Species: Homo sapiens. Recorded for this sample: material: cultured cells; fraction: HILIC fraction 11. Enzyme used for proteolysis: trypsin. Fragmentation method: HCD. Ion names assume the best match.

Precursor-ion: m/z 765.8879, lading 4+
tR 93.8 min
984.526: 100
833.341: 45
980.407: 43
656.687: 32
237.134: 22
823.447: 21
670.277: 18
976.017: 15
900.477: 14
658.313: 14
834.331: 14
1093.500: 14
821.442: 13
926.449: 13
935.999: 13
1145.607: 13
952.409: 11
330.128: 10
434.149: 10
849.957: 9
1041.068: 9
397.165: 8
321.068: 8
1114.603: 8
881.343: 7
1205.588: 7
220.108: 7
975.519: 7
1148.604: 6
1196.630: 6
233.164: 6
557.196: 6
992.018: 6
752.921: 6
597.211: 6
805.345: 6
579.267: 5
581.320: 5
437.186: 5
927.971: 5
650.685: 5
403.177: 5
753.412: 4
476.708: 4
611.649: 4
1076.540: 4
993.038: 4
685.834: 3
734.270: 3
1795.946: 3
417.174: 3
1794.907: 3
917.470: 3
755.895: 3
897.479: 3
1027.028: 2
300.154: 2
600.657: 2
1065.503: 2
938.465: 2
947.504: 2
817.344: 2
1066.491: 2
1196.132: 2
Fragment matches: {"581.32": "y4", "823.45": "y6", "938.47": "y7", "1148.60": "y9", "752.92": "y12^2", "821.44": "y13^2", "849.96": "y14^2", "900.48": "y15^2", "600.66": "y15^3", "936.00": "y16^2", "984.53": "y17^2", "656.69": "y17^3", "1041.07": "y18^2", "1114.60": "y19^2", "1196.13": "y20^2", "237.13": "b2", "397.17": "b3", "557.20": "b4", "670.28": "b5", "833.34": "b6", "417.17": "b6^2", "980.41": "b7", "1093.50": "b8", "975.52": "y17-H2O^2", "976.02": "y17-NH3^2", "805.35": "a6", "952.41": "a7", "1065.50": "a8", "321.07": "int C[Carbamidomethyl]C[Carbamidomethyl]", "434.15": "int C[Carbamidomethyl]C[Carbamidomethyl]L", "437.19": "int C[Carbamidomethyl]LY", "597.21": "int C[Carbamidomethyl]C[Carbamidomethyl]LY", "1196.63": "y20^2 iso1"}
Peptide: VHC[Carbamidomethyl]C[Carbamidomethyl]LYFIPATGHSLRPLDIEFMKR
Match confidence: 99%
Modifications: carbamidomethylation on C3 and carbamidomethylation on C4 | Formula: C138H214N38O35S3 | Monoisotopic mass: 3059.5296 Da | Precursor error: -2.3 ppm | Bonds covered: 16 of 24 | Protein match: Septin-9 (SEPTIN9, Q9UHD8) | Protein positions: 408-432 | Residues whose order the peaks leave open: V1-H2, S14-R16, P17-L18, I20-E21, F22-R25